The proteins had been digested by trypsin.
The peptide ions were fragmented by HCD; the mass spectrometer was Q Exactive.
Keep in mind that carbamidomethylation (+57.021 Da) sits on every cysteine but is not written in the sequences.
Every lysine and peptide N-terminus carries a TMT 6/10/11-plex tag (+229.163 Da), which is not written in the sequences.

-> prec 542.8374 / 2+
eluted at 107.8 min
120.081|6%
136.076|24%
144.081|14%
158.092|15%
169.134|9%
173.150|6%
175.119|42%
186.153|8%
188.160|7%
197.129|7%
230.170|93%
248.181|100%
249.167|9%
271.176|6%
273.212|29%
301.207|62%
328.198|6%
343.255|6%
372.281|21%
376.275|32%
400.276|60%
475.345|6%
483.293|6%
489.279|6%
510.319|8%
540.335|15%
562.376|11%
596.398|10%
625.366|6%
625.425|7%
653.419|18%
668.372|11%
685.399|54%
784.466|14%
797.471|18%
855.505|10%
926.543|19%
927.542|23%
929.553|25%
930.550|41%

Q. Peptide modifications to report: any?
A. Nope.

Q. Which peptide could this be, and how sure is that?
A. {"AVPVGSGLR": "99%"}

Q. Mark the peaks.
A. 158.09 is y_1-NH3, 169.13 is internal-VP-CO, 175.12 is y_1, 197.13 is internal-VP, 230.17 is whole tag, 271.18 is y_2-NH3, 273.21 is a_1, 301.21 is b_1, 328.20 is y_3-NH3, 372.28 is a_2, 400.28 is b_2, 489.28 is y_5, 596.40 is b_4, 625.43 is a_5, 653.42 is b_5, 668.37 is y_7-NH3, 685.40 is y_7, 784.47 is y_8, 797.47 is b_7